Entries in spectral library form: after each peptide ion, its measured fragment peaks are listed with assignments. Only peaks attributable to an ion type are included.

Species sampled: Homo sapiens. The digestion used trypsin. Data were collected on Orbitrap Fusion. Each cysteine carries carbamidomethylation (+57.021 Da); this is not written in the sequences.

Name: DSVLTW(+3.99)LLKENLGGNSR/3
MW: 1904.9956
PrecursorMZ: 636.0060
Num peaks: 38
175.071 163 a2
175.119 108 y1
185.055 77 b2-H2O
203.066 236 b2
215.139 99 internal LT
242.186 104 internal LK
276.169 56 internal W(+3.99)L-CO
284.124 788 b3-H2O
292.128 371 internal TW(+3.99)
302.134 339 b3
304.165 87 internal W(+3.99)L
387.202 101 internal LTW(+3.99)-H2O
405.212 296 internal LTW(+3.99)
417.248 61 internal W(+3.99)LL
433.214 110 y4
487.754 194 y9^2
490.236 999 y5
518.296 62 internal LTW(+3.99)L
544.297 197 y10^2
600.838 114 y11^2
603.321 242 y6
687.362 162 y12-NH3^2
695.876 121 y12^2
696.377 153 y12^2 M+1
717.364 372 y7
737.892 136 y13-NH3^2
746.399 367 y13^2
793.934 54 y14-H2O^2
794.432 114 y14-NH3^2
802.942 302 y14^2
828.398 64 y8-H2O
829.383 119 y8-NH3
846.404 658 y8
852.479 69 y15^2
957.465 65 y9-NH3
974.501 500 y9
1087.584 406 y10
1200.673 171 y11
Conf.: 0.90